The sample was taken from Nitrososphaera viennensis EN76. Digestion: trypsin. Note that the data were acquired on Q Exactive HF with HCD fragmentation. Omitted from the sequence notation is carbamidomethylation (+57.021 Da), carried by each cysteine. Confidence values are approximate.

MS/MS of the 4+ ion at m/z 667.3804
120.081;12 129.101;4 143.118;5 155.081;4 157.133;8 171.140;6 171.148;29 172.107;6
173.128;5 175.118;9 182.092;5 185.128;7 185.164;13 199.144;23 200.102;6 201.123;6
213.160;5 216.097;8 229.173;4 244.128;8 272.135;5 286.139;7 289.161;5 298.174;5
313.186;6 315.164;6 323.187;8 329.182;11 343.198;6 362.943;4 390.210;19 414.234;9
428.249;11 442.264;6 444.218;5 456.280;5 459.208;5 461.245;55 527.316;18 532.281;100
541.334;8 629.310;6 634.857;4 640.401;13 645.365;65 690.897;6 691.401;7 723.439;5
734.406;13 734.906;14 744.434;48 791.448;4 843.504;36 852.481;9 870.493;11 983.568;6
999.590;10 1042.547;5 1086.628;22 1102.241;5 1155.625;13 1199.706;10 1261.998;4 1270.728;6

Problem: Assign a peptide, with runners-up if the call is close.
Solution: VVSQLLTELDGIQALSGVVVIAATNR - secure

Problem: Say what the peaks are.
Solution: 157.133: int. AL-CO, 171.148: a2, 172.107: int. QA-CO, 173.128: int. LS-CO, 175.118: y1, 185.128: int. AL, 185.164: int. VI-CO, 199.144: b2, 200.102: int. QA, 201.123: int. LS, 213.160: int. VI, 216.097: int. SQ, 244.128: int. SGV, 272.135: y2-NH3, 286.139: int. LDG, 289.161: y2, 313.186: int. IQA, 315.164: int. VSQ, 323.187: y6++, 329.182: int. SQL, 343.198: int. SGVV, 390.210: y3, 414.234: b4, 428.249: int. VSQL, 442.264: int. SQLL, 444.218: y4-NH3, 456.280: int. QLLT, 459.208: int. TELD, 461.245: y4, 527.316: b5, 532.281: y5, 640.401: b6, 645.365: y6, 690.897: y14-H2O++, 691.401: y14-H2O++ isotope, 723.439: b7-H2O, 744.434: y7, 843.504: y8, 852.481: b8-H2O, 870.493: b8, 983.568: b9, 999.590: y10, 1086.628: y11, 1155.625: b11, 1199.706: y12

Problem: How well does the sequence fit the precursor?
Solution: theoretical_mz=667.3826; error=-3.3 ppm.